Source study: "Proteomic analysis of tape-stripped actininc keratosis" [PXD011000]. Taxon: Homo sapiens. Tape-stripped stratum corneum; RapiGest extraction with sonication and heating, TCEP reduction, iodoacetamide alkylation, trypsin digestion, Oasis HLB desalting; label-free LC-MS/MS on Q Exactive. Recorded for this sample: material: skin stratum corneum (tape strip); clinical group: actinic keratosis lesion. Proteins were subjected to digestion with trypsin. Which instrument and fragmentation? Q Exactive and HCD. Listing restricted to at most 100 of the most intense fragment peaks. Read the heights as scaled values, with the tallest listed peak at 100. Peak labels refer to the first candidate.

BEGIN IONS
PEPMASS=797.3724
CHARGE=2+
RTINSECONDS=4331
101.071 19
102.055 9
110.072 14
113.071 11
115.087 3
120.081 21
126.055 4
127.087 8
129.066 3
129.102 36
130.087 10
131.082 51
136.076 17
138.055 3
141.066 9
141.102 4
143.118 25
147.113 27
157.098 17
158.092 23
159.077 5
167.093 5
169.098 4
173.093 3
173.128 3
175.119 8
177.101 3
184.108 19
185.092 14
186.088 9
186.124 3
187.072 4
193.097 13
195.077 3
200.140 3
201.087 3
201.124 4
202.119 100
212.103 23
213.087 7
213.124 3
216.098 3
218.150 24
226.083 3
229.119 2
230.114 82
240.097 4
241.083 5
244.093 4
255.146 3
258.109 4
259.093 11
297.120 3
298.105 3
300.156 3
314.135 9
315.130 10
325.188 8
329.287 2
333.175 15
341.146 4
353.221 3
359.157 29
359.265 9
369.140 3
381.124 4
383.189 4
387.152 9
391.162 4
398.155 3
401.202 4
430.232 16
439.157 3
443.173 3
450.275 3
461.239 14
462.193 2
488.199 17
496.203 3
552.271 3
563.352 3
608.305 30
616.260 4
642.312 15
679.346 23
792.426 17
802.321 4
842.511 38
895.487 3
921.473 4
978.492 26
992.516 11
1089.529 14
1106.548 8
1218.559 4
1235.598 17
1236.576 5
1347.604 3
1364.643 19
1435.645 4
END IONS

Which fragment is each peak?
147.113  y1 +K
218.150  y2 +A
333.175  y3 +D
461.239  y4 +Q
608.305  y5 +F
679.346  y6 +A
792.426  y7 +L
921.473  y8 +E
978.492  y9 +G
1106.548  y10 +Q
1235.598  y11 +E
1364.643  y12 +E
159.077  b1 +[+57.0215]-T
230.114  b2 +A
359.157  b3 +E
488.199  b4 +E
616.260  b5 +Q
802.321  b7 +GE
129.102  y1-H2O
130.087  y1-NH3
200.140  y2-H2O
201.124  y2-NH3
1089.529  y10-NH3
1218.559  y11-NH3
1347.604  y12-NH3
212.103  b2-H2O
341.146  b3-H2O
131.082  a1
202.119  a2
158.092  int. QG-CO
173.093  int. AE-CO
186.088  int. QG
187.072  int. GE
201.087  int. AE
216.098  int. QD-CO
240.097  int. EQ-H2O
241.083  int. EE-H2O
244.093  int. QD
258.109  int. EQ
259.093  int. EE
297.120  int. EQG-H2O
300.156  int. GEL
315.130  int. EQG
369.140  int. EEQ-H2O
387.152  int. EEQ
391.162  int. FQD
101.071  immonium Q
102.055  immonium E
120.081  immonium F

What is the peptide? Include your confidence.
[+57.0215]-TAEEQGELAFQDAK (90%)